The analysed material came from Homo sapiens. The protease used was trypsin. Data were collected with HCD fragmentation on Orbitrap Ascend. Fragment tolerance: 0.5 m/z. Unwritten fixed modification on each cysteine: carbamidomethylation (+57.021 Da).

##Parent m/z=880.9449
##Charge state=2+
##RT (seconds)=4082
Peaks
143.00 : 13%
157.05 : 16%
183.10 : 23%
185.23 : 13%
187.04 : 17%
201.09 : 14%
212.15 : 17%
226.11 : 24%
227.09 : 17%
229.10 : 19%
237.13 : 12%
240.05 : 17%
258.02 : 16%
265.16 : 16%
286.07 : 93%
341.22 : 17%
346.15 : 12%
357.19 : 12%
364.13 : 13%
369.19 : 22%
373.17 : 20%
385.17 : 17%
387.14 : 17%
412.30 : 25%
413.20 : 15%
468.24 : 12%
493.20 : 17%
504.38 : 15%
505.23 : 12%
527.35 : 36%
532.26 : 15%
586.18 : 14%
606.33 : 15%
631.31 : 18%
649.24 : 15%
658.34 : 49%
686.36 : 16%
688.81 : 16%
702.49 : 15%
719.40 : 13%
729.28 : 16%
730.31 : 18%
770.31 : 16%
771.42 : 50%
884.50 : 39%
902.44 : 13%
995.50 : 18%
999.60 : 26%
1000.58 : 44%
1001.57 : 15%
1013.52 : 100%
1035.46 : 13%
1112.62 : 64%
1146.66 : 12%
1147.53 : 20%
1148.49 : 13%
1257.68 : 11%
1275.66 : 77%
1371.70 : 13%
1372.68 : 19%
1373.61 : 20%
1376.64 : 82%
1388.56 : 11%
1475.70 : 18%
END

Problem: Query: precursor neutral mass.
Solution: A neutral mass of 1759.875 Da follows from (m/z − 1.00728) × 2.

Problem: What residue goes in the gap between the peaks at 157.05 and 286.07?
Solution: The difference is 129.02, which corresponds to glutamate (E), residue mass 129.04.

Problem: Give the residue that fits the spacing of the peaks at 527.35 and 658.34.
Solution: That is a gap of 130.99, so it matches methionine (M) (residue mass 131.04).

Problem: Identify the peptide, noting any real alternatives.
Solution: VGEVTYVELLMDAEGK(+8) (prob. 99%)

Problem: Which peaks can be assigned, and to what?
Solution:
m/z 1013.52: y9+
m/z 286.07: b3+
m/z 1376.64: y12+
m/z 1275.66: y11+
m/z 1112.62: y10+
m/z 771.42: y7+
m/z 658.34: y6+
m/z 884.50: y8+
m/z 527.35: y5+
m/z 412.30: y4+
m/z 631.31: b6-H2O+
m/z 995.50: y9-H2O+
m/z 1475.70: y13+
m/z 212.15: y2+
m/z 341.22: y3+
m/z 385.17: b4+
m/z 688.81: y12++
m/z 157.05: b2+
m/z 649.24: b6+
m/z 357.19: a4+
m/z 468.24: b5-H2O+
m/z 1257.68: y11-H2O+

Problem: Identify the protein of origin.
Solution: Heterogeneous nuclear ribonucleoprotein M (HNRNPM, P52272), residues 95 to 110.

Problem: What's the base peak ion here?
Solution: Ion y9+ is the peak at m/z 1013.52: the last 9 residues (ELLMDAEGK), charge 1+.